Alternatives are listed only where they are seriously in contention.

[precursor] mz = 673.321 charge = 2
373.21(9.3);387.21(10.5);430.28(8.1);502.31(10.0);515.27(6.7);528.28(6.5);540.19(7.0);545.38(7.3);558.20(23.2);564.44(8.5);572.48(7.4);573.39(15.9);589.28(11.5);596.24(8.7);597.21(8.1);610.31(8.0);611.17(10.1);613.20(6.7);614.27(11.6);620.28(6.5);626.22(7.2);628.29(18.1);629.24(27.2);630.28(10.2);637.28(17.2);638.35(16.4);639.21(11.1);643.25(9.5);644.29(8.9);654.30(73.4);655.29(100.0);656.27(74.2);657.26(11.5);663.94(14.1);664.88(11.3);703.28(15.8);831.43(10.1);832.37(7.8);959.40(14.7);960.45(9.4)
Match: AEGEQQNSN(+0.98)LVR 95%
Molecular formula: C53H88N18O23
Theoretical neutral mass: 1344.6270 Da
Bond coverage: 5 of 11
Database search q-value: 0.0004
Fragment annotation:
* 573.39 = y10²⁺
* 703.28 = y6
* 959.40 = b9 or y8
* 589.28 = y5
* 387.21 = y3 or b4
* 831.43 = y7
* 502.31 = y4
* 643.25 = b6
* 626.22 = b6-NH3
* 515.27 = b5

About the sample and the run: The study profiles the proteome of Salmonella enterica serovar Typhimurium cells infected with the giant phage SPN3US. It compares them with an uninfected culture at 20 minutes post infection. Each sample's gel lane was cut into six slices that were analysed separately. Digestion: trypsin. MS used: LTQ Orbitrap Velos. Fragment masses are of low resolution, good to about 0.5 m/z.